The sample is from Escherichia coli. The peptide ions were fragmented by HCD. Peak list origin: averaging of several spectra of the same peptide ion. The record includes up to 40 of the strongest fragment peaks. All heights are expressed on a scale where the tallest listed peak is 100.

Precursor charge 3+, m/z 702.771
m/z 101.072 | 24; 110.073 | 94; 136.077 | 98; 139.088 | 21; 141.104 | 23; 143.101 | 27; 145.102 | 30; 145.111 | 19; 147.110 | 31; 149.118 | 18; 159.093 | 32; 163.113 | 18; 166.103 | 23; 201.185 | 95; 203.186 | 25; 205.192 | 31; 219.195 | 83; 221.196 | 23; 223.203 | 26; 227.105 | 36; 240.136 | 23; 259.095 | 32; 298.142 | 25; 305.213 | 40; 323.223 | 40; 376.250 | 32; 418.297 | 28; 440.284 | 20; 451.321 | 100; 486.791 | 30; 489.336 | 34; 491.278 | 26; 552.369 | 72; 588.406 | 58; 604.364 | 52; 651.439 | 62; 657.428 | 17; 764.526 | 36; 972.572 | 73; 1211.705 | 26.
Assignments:
ion	m/z
internal PEA	298.142
intact tag	305.213
b1	376.250
y1	451.321
b2	489.336
y2	552.369
b3	588.406
y3	651.439
b4-H2O	657.428
y4	764.526
b7	972.572
b10-H2O	1211.705
Sequence: [iTRAQ8plex]-ALVSPEAIGSLIVTK[iTRAQ8plex], almost certain
Protein match: Uncharacterized lipoprotein YedD (yedD, P31063)